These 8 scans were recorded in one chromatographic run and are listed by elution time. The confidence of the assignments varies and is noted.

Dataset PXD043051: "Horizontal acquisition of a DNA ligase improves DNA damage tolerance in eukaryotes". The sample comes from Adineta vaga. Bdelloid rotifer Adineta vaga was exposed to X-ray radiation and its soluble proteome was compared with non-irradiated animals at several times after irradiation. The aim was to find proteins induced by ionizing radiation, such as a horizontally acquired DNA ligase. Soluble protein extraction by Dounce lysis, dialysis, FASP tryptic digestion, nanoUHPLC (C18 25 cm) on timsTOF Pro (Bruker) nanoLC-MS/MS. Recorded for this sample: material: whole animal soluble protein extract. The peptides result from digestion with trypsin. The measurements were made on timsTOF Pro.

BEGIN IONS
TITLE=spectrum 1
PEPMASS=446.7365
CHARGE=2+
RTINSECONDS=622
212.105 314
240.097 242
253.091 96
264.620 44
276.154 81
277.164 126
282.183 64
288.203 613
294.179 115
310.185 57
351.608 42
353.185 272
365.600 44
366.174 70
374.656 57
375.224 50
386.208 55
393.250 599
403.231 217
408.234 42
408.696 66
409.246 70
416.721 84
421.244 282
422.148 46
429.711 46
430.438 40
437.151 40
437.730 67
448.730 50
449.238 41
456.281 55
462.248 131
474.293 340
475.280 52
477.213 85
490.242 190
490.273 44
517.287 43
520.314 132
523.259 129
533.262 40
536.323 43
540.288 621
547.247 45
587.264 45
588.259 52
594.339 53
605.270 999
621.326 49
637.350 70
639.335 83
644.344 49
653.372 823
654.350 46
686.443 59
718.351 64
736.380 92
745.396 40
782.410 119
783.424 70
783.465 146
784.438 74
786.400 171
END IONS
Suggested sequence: QE[-18.0106]IHDLR
Match confidence: 80%
Neutral mass: 891.458 Da
Annotation:
* 288.203 = y2
* 403.231 = y3
* 540.288 = y4
* 653.372 = y5
* 240.097 = b2
* 353.185 = b3
* 490.242 = b4
* 605.270 = b5
* 718.351 = b6
* 386.208 = y3-NH3
* 523.259 = y4-NH3
* 587.264 = b5-H2O
* 212.105 = a2
* 462.248 = a4
* 437.730 = precursor-H2O++
* 253.091 = int HD
* 366.174 = int IHD

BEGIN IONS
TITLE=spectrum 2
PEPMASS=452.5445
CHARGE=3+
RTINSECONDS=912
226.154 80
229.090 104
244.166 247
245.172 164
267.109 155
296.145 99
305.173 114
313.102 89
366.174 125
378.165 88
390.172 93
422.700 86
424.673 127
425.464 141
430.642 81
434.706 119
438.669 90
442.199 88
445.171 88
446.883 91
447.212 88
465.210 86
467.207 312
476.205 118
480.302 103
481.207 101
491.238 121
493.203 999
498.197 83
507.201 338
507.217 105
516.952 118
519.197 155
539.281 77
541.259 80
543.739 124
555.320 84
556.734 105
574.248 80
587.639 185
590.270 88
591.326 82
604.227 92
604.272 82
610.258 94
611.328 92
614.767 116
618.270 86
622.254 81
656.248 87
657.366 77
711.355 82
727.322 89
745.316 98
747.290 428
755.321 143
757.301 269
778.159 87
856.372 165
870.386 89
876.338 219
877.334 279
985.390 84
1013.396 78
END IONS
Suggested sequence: unidentified
Neutral mass: 1354.612 Da

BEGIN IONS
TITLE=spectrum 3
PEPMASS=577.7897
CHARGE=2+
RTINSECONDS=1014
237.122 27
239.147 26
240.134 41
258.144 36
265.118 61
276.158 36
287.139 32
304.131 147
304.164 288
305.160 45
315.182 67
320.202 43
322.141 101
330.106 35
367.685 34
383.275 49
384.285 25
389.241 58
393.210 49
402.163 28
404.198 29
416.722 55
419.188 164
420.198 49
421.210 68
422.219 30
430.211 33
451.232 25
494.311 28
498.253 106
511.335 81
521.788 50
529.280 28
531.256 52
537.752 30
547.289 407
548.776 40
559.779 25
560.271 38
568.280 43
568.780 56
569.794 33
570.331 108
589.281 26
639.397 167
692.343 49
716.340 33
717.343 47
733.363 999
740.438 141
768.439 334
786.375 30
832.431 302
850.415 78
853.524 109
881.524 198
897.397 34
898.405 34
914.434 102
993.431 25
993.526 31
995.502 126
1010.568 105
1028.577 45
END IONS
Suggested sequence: GTYVWKDER picked at isotope +1
Match confidence: 99%
Neutral mass: 1153.565 Da (M+1 peak); Order not fixed by the main ion series: E8-R9
Annotation:
* 304.164 = y2
* 419.188 = y3
* 547.289 = y4
* 733.363 = y5
* 832.431 = y6
* 416.722 = y6++
* 995.502 = y7
* 498.253 = y7++
* 548.776 = y8++
* 322.141 = b3
* 421.210 = b4
* 850.415 = b7
* 287.139 = y2-NH3
* 402.163 = y3-NH3
* 529.280 = y4-H2O
* 716.340 = y5-NH3
* 304.131 = b3-H2O
* 589.281 = b5-H2O
* 568.280 = precursor-H2O++
* 568.780 = precursor-NH3++
* 237.122 = int TY-CO
* 265.118 = int TY
* 315.182 = int WK
* 430.211 = int WKD
* 717.343 = y5-NH3 iso1

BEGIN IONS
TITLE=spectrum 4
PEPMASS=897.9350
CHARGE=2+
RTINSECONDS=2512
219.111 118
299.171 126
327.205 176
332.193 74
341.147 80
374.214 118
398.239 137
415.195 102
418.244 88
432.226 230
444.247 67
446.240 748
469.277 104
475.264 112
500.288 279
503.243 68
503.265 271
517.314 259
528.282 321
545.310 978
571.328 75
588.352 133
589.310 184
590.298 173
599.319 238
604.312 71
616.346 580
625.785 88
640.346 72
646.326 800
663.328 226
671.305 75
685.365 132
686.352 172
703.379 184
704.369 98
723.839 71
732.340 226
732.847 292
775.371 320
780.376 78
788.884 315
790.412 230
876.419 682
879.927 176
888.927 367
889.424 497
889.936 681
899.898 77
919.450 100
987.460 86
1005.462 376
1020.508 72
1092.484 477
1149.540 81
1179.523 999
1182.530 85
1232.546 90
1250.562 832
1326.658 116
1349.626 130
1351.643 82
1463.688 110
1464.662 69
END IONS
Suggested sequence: no reliable match
Neutral mass: 1793.855 Da

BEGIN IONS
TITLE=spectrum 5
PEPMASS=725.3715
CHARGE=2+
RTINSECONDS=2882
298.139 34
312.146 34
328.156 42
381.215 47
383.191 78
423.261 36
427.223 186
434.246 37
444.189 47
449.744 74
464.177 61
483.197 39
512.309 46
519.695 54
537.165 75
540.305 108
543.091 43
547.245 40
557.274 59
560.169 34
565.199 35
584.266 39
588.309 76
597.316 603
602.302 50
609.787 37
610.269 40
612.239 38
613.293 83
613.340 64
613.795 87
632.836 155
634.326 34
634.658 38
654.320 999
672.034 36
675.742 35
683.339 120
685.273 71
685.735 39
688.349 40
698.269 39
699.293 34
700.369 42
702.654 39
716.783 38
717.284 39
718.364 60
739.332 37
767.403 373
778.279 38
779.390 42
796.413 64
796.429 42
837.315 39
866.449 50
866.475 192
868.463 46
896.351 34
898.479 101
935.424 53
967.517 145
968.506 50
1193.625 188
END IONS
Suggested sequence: GQAPETVIPLDD[-18.0106]GR
Match confidence: 45%
Alternative assignments: GQAPETVIPLD[-18.0106]DGR (prob. 45%)
The doubt is over which residue is modified.
Neutral mass: 1448.728 Da
Annotation under the best match:
* 444.189 = y4
* 557.274 = y5
* 654.320 = y6
* 767.403 = y7
* 866.475 = y8
* 967.517 = y9
* 1193.625 = y11
* 597.316 = y11++
* 632.836 = y12++
* 584.266 = b6
* 683.339 = b7
* 796.413 = b8
* 588.309 = y11-H2O++
* 688.349 = y13-NH3++
* 779.390 = b8-NH3
* 298.139 = int APE
* 427.223 = int PETV
* 540.305 = int PETVI

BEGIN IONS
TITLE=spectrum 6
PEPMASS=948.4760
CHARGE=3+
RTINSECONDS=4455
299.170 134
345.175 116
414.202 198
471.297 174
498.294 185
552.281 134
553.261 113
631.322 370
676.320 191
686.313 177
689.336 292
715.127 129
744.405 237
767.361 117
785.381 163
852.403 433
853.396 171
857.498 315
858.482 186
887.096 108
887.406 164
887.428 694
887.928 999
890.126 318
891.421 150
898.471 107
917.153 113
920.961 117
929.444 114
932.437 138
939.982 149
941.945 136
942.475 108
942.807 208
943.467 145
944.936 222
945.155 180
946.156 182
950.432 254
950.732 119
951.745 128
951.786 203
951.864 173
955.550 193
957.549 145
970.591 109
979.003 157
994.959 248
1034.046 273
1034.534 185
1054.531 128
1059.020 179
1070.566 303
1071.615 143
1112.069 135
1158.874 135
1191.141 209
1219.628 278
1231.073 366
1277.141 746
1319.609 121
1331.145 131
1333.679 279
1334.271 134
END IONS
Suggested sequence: unknown
Neutral mass: 2842.406 Da

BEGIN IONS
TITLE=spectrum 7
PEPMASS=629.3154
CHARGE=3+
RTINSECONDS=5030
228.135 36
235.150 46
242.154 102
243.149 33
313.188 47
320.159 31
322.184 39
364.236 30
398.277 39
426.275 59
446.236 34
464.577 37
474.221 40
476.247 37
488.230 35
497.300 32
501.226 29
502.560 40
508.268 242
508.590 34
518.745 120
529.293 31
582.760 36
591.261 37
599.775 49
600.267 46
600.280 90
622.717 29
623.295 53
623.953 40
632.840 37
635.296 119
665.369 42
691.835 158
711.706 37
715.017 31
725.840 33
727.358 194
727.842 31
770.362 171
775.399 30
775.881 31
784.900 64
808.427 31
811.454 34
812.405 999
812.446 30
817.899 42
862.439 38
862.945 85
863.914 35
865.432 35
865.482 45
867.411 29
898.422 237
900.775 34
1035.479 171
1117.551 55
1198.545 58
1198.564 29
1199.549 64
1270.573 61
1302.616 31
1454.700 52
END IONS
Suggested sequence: YVGLALAFH[+15.9949]QFDWFR
Match confidence: 35%
Neutral mass: 1884.924 Da
Annotation:
* 322.184 = y2
* 508.268 = y3
* 623.295 = y4
* 770.362 = y5
* 898.422 = y6
* 1198.545 = y8
* 599.775 = y8++
* 635.296 = y9++
* 691.835 = y10++
* 727.358 = y11++
* 812.405 = y13++
* 320.159 = b3
* 591.261 = y8-NH3++
* 1199.549 = y8 iso1

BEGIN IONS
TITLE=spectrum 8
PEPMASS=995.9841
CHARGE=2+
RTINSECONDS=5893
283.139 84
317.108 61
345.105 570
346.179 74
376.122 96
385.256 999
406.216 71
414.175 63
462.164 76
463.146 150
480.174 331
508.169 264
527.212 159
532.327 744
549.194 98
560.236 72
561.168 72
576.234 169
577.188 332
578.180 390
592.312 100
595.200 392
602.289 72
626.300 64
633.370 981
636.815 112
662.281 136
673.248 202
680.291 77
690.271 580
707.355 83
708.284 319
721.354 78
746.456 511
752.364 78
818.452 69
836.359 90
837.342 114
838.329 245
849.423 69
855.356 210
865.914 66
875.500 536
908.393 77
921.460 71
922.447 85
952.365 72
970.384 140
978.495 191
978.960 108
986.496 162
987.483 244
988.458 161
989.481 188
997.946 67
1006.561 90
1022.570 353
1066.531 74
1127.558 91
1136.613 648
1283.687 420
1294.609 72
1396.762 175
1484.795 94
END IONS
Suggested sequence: N[+0.9840]DNYSLFNFEITFPIR
Match confidence: 60%
Alternative assignments: NDN[+0.9840]YSLFNFEITFPIR (prob. 40%)
The doubt is over which residue is modified.
Neutral mass: 1989.954 Da
Annotation under the best match:
* 385.256 = y3
* 532.327 = y4
* 633.370 = y5
* 746.456 = y6
* 875.500 = y7
* 1022.570 = y8
* 1136.613 = y9
* 1283.687 = y10
* 1396.762 = y11
* 345.105 = b3
* 508.169 = b4
* 595.200 = b5
* 708.284 = b6
* 855.356 = b7
* 577.188 = b5-H2O
* 578.180 = b5-NH3
* 690.271 = b6-H2O
* 837.342 = b7-H2O
* 838.329 = b7-NH3
* 952.365 = b8-NH3
* 317.108 = a3
* 480.174 = a4
* 680.291 = a6
* 346.179 = int TFP